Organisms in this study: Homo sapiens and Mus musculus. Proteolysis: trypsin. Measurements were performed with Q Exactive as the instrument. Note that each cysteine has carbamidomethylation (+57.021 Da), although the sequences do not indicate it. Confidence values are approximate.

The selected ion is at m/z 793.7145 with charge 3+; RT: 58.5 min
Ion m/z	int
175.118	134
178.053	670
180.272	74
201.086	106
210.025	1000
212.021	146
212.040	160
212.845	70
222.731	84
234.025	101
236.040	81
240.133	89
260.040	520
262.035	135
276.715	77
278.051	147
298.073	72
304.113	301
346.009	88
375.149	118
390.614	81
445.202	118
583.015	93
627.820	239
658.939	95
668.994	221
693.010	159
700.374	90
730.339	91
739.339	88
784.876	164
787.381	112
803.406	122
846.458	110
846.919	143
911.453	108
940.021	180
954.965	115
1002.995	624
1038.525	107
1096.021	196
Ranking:
  STDAPSQSTGDRKTGSVGSWGAAR (good)
Modifications: none | Chemical formula: C96H155N33O38 | Precursor mass error: +0.2 ppm | Backbone bonds with an ion: 6 of 23 | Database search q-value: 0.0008 | Observed mass: 2378.122 Da | Order not shown by the fragments: S1-T2, P5-Q7, S8-S16, V17-A23
Peak assignments: 175.12 -> y1, 304.11 -> b3, 375.15 -> b4, 803.41 -> y8, 846.92 -> y17^2, 1003.00 -> y20^2, 1096.02 -> y22^2